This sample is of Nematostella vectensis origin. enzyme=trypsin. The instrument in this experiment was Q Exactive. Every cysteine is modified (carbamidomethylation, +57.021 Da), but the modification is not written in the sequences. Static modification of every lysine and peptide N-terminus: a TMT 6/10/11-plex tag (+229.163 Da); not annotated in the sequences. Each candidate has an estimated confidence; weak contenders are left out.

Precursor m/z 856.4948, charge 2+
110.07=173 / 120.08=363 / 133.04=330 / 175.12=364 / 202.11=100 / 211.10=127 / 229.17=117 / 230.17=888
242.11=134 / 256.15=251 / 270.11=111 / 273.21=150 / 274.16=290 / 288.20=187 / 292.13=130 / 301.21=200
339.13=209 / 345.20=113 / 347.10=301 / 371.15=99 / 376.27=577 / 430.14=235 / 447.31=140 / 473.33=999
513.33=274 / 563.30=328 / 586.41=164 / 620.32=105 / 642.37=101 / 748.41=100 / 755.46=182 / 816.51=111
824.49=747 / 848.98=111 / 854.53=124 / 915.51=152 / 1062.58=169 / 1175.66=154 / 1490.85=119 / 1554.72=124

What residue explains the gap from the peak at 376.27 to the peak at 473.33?
A difference of 97.06 is observed; it matches proline (P), residue mass 97.05.

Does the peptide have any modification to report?
Yes. To be listed: oxidation on M5.

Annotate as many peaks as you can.
376.27 y1 +K; 473.33 y2 +P; 586.41 y3 +L; 301.21 b1 +A; 563.30 b3 +FD; 620.32 b4 +G; 915.51 b7-CH4SO; 1062.58 b8-CH4SO; 1175.66 b9-CH4SO; 273.21 a1; 824.49 prec-CH4SO^2; 120.08 immonium F; 230.17 intact tag

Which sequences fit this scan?
AFDGM[+15.9949]VLFLPK
Certainty: 99%